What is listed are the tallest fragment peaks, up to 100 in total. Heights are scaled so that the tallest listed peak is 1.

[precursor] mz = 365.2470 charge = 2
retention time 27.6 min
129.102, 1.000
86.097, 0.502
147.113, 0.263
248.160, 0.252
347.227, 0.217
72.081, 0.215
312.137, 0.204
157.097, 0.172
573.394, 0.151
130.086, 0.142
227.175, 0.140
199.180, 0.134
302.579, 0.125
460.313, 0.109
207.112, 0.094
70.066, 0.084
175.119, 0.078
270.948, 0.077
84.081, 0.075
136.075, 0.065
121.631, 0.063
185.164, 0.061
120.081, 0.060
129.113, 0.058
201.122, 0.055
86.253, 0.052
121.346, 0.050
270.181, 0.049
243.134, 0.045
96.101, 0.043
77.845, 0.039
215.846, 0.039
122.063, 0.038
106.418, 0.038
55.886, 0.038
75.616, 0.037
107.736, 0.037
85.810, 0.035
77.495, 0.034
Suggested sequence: GVLIVTK (prob. 99%)
Error: -0.2 ppm | Bonds covered: 5 of 6 | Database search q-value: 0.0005 | From protein: Uncharacterized protein (ASPBRDRAFT_78426, A0A1L9U7X2) | Precursor neutral mass: 728.479 Da | Order not fixed by the main ion series: G1-V2
Assigned peaks: 72.081 V immonium | 84.081 K-NH3 immonium | 86.097 L/I immonium | 129.102 a2 | 130.086 y1-NH3 | 147.113 y1 | 157.097 b2 | 199.180 int. LI-CO | 201.122 int. VT | 227.175 int. LI | 248.160 y2 | 270.181 b3 | 347.227 y3 | 460.313 y4 | 573.394 y5

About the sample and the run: Species of origin: Aspergillus brasiliensis CBS 101740. Conditions of this sample: strain: CBS 101740; material: conidia; treatment: untreated control; dose: 0 J/cm2. Digestion protease: trypsin. The measurements were made on Q Exactive HF.